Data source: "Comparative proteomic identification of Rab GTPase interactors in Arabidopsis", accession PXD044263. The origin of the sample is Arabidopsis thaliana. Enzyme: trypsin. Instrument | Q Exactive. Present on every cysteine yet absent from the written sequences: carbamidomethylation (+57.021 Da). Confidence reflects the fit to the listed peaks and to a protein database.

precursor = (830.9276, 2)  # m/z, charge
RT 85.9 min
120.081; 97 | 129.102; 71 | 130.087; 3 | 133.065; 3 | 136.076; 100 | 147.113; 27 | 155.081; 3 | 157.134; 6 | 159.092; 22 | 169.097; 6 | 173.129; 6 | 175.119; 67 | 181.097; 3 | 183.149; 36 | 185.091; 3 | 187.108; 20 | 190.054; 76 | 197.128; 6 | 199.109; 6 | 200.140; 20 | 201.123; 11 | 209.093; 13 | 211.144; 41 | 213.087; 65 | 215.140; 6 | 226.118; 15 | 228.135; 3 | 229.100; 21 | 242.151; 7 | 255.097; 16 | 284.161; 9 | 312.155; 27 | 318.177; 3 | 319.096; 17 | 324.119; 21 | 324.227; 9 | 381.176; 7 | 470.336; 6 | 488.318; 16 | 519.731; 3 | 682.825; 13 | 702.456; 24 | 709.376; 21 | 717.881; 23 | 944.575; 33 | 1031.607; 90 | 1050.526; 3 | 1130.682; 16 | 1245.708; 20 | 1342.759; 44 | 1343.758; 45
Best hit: [Acetyl]-M[Oxidation]EPDVSIETLSIIR (99%)
PTMs: acetylation on the N-terminus and oxidation on M1
Chemical formula: C71H121N17O26S
Theoretical neutral mass: 1659.8389 Da
Precursor error: +1.0 ppm
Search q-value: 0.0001
Neutral mass: 1659.841 Da
Residues the ladder does not order: I7-E8, T9-L10, S11-I13
Fragment assignments:
120.081; 97 [?] | 129.102; 71 [?] | 130.087; 3 [?] | 133.065; 3 [?] | 136.076; 100 [?] | 147.113; 27 [?] | 155.081; 3 [?] | 157.134; 6 [?] | 159.092; 22 [?] | 169.097; 6 [?] | 173.129; 6 [?] | 175.119; 67 [y1+] | 181.097; 3 [?] | 183.149; 36 [?] | 185.091; 3 [?] | 187.108; 20 [?] | 190.054; 76 [b1+] | 197.128; 6 [?] | 199.109; 6 [?] | 200.140; 20 [?] | 201.123; 11 [?] | 209.093; 13 [?] | 211.144; 41 [?] | 213.087; 65 [?] | 215.140; 6 [?] | 226.118; 15 [?] | 228.135; 3 [?] | 229.100; 21 [?] | 242.151; 7 [?] | 255.097; 16 [b2-CH4SO+] | 284.161; 9 [?] | 312.155; 27 [internal-PDV] | 318.177; 3 [?] | 319.096; 17 [b2+] | 324.119; 21 [?] | 324.227; 9 [?] | 381.176; 7 [?] | 470.336; 6 [?] | 488.318; 16 [y4+] | 519.731; 3 [?] | 682.825; 13 [?] | 702.456; 24 [y6+] | 709.376; 21 [?] | 717.881; 23 [?] | 944.575; 33 [y8+] | 1031.607; 90 [y9+] | 1050.526; 3 [?] | 1130.682; 16 [y10+] | 1245.708; 20 [y11+] | 1342.759; 44 [y12+] | 1343.758; 45 [y12+ iso1]